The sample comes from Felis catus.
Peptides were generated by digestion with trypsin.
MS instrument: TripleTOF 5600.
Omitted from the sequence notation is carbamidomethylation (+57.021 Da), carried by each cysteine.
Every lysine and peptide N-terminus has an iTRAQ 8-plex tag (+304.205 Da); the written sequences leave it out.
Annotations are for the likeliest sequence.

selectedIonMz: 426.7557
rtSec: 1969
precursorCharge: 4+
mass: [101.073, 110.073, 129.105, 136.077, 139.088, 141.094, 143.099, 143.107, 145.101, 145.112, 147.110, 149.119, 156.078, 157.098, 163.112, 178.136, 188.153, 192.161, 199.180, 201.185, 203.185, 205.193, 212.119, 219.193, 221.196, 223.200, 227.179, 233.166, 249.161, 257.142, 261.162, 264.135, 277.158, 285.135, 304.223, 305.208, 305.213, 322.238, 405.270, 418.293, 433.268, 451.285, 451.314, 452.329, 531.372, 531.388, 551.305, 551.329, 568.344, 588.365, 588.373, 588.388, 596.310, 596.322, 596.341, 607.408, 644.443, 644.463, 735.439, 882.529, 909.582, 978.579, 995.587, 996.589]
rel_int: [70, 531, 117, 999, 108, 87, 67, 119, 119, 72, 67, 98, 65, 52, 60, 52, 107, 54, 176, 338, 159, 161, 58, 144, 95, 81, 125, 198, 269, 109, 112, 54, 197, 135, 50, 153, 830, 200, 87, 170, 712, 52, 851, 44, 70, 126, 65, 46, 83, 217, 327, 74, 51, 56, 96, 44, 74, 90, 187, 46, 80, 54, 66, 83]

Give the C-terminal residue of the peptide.
Lysine [K].

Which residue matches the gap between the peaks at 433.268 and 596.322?
Peak-to-peak difference 163.054; matches tyrosine (Y), residue mass 163.063.

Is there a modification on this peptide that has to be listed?
Modifications to report: none.

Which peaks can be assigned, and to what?
451.314 -> y1; 588.373 -> y2; 735.439 -> y3; 995.587 -> y5; 433.268 -> b1; 596.322 -> b2; 405.270 -> a1; 568.344 -> a2; 110.073 -> immonium H; 136.077 -> immonium Y; 305.208 -> tag ion; 996.589 -> y5 iso1

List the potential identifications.
1) QYLLFFHK	99%

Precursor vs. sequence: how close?
Calculation gives m/z 426.7578, hence an error of -4.9 ppm.

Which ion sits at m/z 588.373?
m/z 588.373 is y2: the last 2 residues (HK), charge 1+.